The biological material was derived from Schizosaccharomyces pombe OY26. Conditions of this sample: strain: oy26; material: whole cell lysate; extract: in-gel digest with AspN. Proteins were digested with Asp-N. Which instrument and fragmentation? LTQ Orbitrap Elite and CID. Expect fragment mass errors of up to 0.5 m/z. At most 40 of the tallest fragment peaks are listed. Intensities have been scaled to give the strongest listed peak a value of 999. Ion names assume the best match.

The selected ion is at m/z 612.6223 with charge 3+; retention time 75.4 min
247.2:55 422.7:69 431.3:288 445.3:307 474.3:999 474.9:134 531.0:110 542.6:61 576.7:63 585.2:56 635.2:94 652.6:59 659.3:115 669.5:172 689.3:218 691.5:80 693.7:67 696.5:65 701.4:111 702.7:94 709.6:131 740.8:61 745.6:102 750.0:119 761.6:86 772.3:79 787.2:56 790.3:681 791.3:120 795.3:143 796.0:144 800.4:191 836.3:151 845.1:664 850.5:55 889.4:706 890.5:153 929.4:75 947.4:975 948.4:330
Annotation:
y_2 247.2
y_5 635.2
y_7 850.5
y_8 947.4
y_8²⁺ 474.3
y_12²⁺ 689.3
y_13²⁺ 745.6
b_6 659.3
b_7 790.3
b_8 889.4
b_8²⁺ 445.3
b_14²⁺ 795.3
b_15²⁺ 845.1
y_8-H2O 929.4
b_7-H2O 772.3
b_7 M+1 791.3
b_8 M+1 890.5
y_8 M+1 948.4
Shortlist:
  DAC(cam)IAKMVPSKPMC(cam)VE [99%]
Mods: carbamidomethylation on C3 and carbamidomethylation on C14
Elemental formula: C76H130N20O24S4
Bond coverage: 9 of 15
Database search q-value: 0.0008
Measured neutral mass: 1834.845 Da